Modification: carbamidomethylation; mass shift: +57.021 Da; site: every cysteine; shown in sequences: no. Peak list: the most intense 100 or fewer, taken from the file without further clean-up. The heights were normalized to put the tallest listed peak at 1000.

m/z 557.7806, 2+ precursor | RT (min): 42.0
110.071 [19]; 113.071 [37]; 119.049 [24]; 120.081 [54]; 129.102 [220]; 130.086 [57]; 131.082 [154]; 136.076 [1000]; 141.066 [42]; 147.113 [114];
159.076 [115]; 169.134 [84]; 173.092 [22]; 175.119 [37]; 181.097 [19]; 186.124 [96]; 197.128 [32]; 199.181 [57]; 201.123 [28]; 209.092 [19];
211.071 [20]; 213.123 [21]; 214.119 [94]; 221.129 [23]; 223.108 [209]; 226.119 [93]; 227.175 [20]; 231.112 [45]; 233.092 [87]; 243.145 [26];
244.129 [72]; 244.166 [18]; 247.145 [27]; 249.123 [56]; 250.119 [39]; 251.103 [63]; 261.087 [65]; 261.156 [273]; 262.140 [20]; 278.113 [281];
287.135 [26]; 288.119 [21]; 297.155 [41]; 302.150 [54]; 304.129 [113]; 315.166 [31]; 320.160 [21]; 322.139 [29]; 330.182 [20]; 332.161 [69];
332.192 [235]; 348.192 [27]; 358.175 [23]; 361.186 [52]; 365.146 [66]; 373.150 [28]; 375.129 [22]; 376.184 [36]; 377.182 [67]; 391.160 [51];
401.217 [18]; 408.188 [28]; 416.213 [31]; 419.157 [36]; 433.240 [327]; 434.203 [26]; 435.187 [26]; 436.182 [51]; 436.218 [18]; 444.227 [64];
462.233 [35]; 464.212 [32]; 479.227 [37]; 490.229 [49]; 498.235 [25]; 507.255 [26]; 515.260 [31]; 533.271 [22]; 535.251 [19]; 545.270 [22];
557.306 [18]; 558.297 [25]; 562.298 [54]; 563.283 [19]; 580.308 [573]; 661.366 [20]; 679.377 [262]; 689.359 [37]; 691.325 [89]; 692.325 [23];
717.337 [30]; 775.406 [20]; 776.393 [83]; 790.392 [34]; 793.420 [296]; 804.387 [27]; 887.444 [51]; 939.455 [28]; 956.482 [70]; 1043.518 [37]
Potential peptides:
- ASYNVFTANK | 0.99
Mods: none
Molecular formula: C50H75N13O16
Theoretical neutral mass: 1113.5455 Da
Precursor mass error: +1.1 ppm
Source protein: Pancreatic triacylglycerol lipase (PNLIP, P16233)
Position in protein: 303-312
Protein's organism: Homo sapiens
Order taken from the database: none
Peak annotations: 120.081 imm(F); 129.102 y1-H2O; 130.086 y1-NH3; 131.082 a2; 136.076 imm(Y); 141.066 b2-H2O; 147.113 y1; 159.076 b2; 173.092 internal TA; 186.124 internal NV-CO; 214.119 internal NV; 221.129 internal FT-CO; 223.108 internal SY-CO; 231.112 internal FT-H2O; 233.092 internal SY-H2O; 243.145 y2-H2O; 244.129 y2-NH3; 247.145 internal VF; 249.123 internal FT; 250.119 internal YN-CO; 251.103 internal SY; 261.156 y2; 278.113 internal YN; 287.135 internal TAN; 302.150 internal FTA-H2O; 304.129 b3-H2O; 315.166 y3-NH3; 320.160 internal FTA; 322.139 b3; 330.182 internal VFT-H2O; 332.192 y3; 348.192 internal VFT; 361.186 internal NVF; 365.146 internal SYN; 377.182 internal YNV; 408.188 a4; 416.213 y4-NH3; 419.157 b4-NH3; 433.240 y4; 434.203 internal FTAN; 436.182 b4; 462.233 internal NVFT; 464.212 internal SYNV; 507.255 a5; 535.251 b5; 562.298 y5-H2O; 563.283 y5-NH3; 580.308 y5; 661.366 y6-H2O; 679.377 y6; 775.406 y7-H2O; 776.393 y7-NH3; 793.420 y7; 939.455 y8-NH3; 956.482 y8; 1043.518 y9

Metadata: The sample analysed here came from Homo sapiens. The sample: clinical group: histologically normal; time: adult; material: pancreas; extract: basic reversed-phase peptide fractionation; method: basic reversed-phase fractionation, LTQ Orbitrap Elite; fraction: 11. Fragment ions were generated by HCD.